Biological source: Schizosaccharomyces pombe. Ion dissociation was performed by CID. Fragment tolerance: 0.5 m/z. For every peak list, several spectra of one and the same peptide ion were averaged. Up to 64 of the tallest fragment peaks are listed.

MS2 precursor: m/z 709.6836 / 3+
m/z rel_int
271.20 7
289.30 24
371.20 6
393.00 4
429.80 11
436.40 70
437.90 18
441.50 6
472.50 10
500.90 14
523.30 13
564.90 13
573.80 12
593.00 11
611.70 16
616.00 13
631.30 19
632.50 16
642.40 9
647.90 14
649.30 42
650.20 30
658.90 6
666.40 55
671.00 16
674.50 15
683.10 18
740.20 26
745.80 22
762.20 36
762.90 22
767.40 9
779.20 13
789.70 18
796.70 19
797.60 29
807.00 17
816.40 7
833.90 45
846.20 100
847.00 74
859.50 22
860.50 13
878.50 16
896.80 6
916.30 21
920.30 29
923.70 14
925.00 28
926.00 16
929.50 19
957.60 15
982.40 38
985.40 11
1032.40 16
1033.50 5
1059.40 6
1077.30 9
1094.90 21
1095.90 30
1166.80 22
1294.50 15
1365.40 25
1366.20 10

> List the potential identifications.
{"YDMLC(cam)LEGIAQALNVFNR": "99%"}

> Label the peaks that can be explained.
{"289.30": "y2", "436.40": "y3", "649.30": "y5", "833.90": "y7", "573.80": "y10 2+", "666.40": "y12 2+", "859.50": "y15 2+", "925.00": "y16 2+", "523.30": "b4", "1166.80": "b10", "647.90": "b11 2+", "740.20": "b13 2+", "920.30": "b16 2+", "271.20": "y2-H2O", "816.40": "y7-NH3", "916.30": "y16-H2O 2+", "674.50": "b12-H2O 2+", "982.40": "b8 or y17 2+"}

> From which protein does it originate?
Phenylalanine--tRNA ligase beta subunit (frs1, O42849), residues 62 to 79.

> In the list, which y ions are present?
y2, y3, y5, y7, y10, y12, y15 and y16.